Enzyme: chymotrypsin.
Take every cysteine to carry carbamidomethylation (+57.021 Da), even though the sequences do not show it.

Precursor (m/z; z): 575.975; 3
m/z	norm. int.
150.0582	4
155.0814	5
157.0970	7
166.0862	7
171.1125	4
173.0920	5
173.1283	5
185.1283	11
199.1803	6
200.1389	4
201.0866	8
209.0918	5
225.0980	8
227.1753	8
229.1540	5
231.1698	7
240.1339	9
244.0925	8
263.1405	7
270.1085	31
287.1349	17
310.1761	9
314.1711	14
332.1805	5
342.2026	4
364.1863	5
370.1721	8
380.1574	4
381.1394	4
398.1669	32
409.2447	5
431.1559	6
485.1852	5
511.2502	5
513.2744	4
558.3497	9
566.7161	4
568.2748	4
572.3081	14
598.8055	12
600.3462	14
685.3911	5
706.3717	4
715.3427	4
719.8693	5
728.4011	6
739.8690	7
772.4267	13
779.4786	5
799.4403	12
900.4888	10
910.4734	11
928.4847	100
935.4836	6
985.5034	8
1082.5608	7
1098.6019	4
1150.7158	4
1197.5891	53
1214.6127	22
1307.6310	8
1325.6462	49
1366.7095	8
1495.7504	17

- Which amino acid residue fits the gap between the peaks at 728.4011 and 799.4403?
  A residue mass of 71.0371, that of alanine (A), matches the observed gap of 71.0392.

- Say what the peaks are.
  y(2)+	231.17
b(5)+	600.35
b(6)+	728.40
b(7)+	799.44
b(8)+	928.48
b(9)++	513.27
b(10)+	1082.56
b(11)+	1197.59
b(12)+	1325.65
b(13)++	719.87
b(14)+	1495.75
b(8)-H2O+	910.47
b(12)-H2O+	1307.63
b(14)-NH3++	739.87
a(8)+	900.49
internal-PG	155.08
internal-GV	157.10
internal-LG	171.11
internal-AE-CO	173.09
internal-AE	201.09
internal-DQ	244.09
internal-PGD	270.11
internal-PGDQ	398.17
internal-PGDQL	511.25
internal-PGDQLG	568.27

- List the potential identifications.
  RKTVDQAEPGDQLGVL
Chance of being right: 99%

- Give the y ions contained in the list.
  y2.